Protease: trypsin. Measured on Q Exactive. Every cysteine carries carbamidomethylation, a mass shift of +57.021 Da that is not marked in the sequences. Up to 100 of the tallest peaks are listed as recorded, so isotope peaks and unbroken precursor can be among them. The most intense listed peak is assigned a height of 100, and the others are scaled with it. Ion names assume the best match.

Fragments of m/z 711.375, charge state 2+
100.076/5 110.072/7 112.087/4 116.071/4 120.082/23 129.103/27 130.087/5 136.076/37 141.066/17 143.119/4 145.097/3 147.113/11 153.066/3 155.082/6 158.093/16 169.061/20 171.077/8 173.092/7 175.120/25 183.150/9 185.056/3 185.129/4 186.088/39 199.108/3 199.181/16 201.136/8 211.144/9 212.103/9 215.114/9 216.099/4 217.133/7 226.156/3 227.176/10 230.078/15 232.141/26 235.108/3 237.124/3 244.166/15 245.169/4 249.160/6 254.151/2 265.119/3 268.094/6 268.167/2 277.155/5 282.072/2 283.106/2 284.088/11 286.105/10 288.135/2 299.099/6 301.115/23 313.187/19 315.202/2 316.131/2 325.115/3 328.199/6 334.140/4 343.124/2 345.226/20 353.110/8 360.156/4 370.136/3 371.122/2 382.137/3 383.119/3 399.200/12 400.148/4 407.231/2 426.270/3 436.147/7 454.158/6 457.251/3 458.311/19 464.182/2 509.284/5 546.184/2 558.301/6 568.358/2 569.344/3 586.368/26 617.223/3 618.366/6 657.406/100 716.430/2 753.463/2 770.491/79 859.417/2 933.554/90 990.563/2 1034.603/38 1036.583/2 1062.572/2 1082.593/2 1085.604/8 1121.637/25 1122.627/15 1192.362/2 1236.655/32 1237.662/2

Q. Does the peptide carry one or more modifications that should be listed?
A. No, nothing to report.

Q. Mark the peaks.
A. 175.120 is y1 | 232.141 is y2 | 345.226 is y3 | 458.311 is y4 | 586.368 is y5 | 657.406 is y6 | 770.491 is y7 | 933.554 is y8 | 1034.603 is y9 | 1121.637 is y10 | 1236.655 is y11 | 186.088 is b2 | 301.115 is b3 | 215.114 is y2-NH3 | 328.199 is y3-NH3 | 569.344 is y5-NH3 | 753.463 is y7-NH3 | 169.061 is b2-NH3 | 283.106 is b3-H2O | 284.088 is b3-NH3 | 370.136 is b4-H2O | 371.122 is b4-NH3 | 158.093 is a2 | 185.129 is internal-IA | 199.181 is internal-LL-CO | 227.176 is internal-LL | 230.078 is internal-ND | 237.124 is internal-TY-CO | 249.160 is internal-YI-CO | 265.119 is internal-TY | 277.155 is internal-YI | 313.187 is internal-IAQ | 426.270 is internal-IAQL | 112.087 is imm(R-NH3) | 136.076 is imm(Y) | 1237.662 is y11 M+1

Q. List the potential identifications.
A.
1) ANDSTYIAQLLGR | 0.99

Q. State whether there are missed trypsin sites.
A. No.